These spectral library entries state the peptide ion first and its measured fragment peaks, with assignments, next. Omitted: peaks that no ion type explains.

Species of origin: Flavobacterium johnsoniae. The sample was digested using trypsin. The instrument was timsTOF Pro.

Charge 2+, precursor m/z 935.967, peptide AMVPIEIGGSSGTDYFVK
231.116 (1) [internal MV]
302.154 (4) [b3]
340.185 (5) [internal PIE]
393.248 (4) [y3]
399.208 (2) [b4]
453.274 (5) [internal PIEI]
556.311 (4) [y4]
641.339 (4) [b6]
726.423 (1) [a7]
754.412 (5) [b7]
926.965 (4) [precursor-H2O²⁺]
1060.506 (2) [y10]
1117.517 (16) [y11]
1230.602 (2) [y12]
1359.637 (5) [y13]
1569.780 (100) [y15]
1668.847 (14) [y16]
Certainty: secure, 99%

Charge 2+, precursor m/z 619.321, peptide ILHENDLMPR
364.231 (7) [b3]
493.272 (3) [b4]
516.296 (12) [y4]
722.344 (3) [b6]
745.364 (21) [y6]
835.432 (3) [b7]
874.409 (28) [y7]
1011.470 (99) [y8]
1124.552 (23) [y9]
1237.633 (100) [precursor]
Certainty: secure, 99%

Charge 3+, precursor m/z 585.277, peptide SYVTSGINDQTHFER
223.107 (16) [a2]
263.136 (7) [internal YV]
433.211 (15) [b4-H2O]
451.217 (16) [b4]
523.729 (14) [y8²⁺]
588.293 (4) [y4]
599.790 (5) [y10-H2O²⁺]
600.279 (7) [y10-NH3²⁺]
600.294 (7) [y10-H2O²⁺ isotope]
608.783 (10) [y10²⁺]
643.802 (4) [y11-NH3²⁺]
652.305 (47) [b12²⁺]
672.310 (8) [y5-NH3]
690.336 (11) [b7-H2O]
694.328 (5) [y12-NH3²⁺]
743.355 (12) [y13-H2O²⁺]
800.372 (5) [y6-NH3]
817.390 (20) [y6]
1046.472 (22) [y8]
1404.653 (100) [y12]
1503.713 (65) [y13]
Certainty: secure, 99%